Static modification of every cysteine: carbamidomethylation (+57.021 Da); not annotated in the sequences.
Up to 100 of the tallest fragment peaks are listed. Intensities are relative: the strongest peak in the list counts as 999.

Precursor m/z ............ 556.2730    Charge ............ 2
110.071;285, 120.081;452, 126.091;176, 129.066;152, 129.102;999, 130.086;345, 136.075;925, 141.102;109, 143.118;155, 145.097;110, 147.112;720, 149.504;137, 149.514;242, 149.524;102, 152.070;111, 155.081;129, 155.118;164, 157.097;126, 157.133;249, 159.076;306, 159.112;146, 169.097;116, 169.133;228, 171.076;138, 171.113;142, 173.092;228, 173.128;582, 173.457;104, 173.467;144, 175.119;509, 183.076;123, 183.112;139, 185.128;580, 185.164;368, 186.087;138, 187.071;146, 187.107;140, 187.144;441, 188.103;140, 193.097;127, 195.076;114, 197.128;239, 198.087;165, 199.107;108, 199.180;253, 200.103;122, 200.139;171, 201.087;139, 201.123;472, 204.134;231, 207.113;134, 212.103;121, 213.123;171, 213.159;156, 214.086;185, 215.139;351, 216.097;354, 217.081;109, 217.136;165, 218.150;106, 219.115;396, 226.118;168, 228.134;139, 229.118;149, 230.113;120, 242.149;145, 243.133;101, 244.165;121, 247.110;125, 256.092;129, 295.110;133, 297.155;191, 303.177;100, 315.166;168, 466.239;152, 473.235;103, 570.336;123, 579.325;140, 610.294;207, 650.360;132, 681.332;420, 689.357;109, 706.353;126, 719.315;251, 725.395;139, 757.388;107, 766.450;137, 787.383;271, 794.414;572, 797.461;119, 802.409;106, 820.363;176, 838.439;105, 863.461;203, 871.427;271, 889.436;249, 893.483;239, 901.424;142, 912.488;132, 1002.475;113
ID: DASSTAIYGAR [fairly high]
Elemental formula: C46H74N14O18
Theoretical neutral mass: 1110.5306 Da
Share of listed intensity explained: 12%
Bond coverage: 7 of 10
Precursor neutral mass: 1110.531 Da
Stretches of unproven order: D1-A2, S4-T5, G9-A10
Interpreted peaks:
| m/z | ion |
|---|---|
| 136.075 | imm. Y |
| 175.119 | y1 |
| 159.076 | a2 |
| 466.239 | y4 |
| 187.071 | b2 |
| 579.325 | y5 |
| 650.360 | y6 |
| 256.092 | b3-H2O |
| 838.439 | y8 |
| 303.177 | y3 |

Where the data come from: The peptides come from proteins digested with trypsin. The fragmentation method was HCD, and the measurements were made on Orbitrap Fusion.